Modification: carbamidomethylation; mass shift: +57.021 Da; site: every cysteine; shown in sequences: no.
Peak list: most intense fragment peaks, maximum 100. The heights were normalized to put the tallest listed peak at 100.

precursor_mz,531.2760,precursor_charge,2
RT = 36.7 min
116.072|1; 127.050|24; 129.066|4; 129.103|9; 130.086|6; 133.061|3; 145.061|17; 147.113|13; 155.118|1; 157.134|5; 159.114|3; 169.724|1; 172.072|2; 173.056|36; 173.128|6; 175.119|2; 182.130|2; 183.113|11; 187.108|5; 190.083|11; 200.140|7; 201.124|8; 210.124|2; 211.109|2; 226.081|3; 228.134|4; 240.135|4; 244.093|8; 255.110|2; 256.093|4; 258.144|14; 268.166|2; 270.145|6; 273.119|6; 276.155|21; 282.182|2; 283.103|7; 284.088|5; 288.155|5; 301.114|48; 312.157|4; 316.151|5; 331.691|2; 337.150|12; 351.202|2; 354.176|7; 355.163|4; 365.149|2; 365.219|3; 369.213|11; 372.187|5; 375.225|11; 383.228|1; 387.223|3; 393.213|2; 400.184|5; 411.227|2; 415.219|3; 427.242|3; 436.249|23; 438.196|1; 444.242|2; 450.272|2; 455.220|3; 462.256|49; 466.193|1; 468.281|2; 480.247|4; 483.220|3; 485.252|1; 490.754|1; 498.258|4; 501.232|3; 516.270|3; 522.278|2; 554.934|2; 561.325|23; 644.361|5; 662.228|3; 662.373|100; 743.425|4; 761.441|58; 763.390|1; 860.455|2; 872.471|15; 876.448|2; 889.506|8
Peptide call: GDQVTVSVEK
Reliability: 99%
Chemical formula: C44H76N12O18
Calculated monoisotopic mass: 1060.5401 Da
Matched intensity: 78%
Cleavages seen: 8 of 9
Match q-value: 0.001
Source protein: Myosin heavy chain (RvY_17692, A0A1D1W301)
Residues: 59-68
Species: Ramazzottius varieornatus
Residues whose order the peaks leave open: G1-D2
Peaks accounted for: y6 662.37, y7 761.44, y4 462.26, b3 301.11, b2 173.06, y5 561.33, y8-H2O++ 436.25, y2 276.16, a2 145.06, y8-NH3 872.47, y2-H2O 258.14, y1 147.11, int(VT-H2O) 183.11, y3 375.23, y1-H2O 129.10, int(VT) 201.12, int(DQ) 244.09, y8 889.51, b3-H2O 283.10, int(QV-CO) 200.14, int(TVS-H2O) 270.15, int(VT-CO) 173.13, y1-NH3 130.09, a3 273.12, a4 372.19, b3-NH3 284.09, b4 400.18, int(SVE) 316.15, int(VS) 187.11, y6-H2O 644.36, int(TVS) 288.16, y7-H2O 743.43, int(QV) 228.13, int(VSVE) 415.22, int(VS-CO) 159.11, b5-H2O 483.22, int(VTVS) 387.22, b5 501.23, y4-H2O 444.24, parent-H2O++ 522.28, y6++ 331.69

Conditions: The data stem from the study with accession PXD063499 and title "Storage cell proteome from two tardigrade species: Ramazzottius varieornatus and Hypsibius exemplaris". The study covers Ramazzottius varieornatus and Hypsibius exemplaris. Experimental condition: material: storage cells; treatment: starved 48 h. Proteolytic enzyme: trypsin. The fragmentation method was HCD, and the measurements were made on Orbitrap Exploris 480.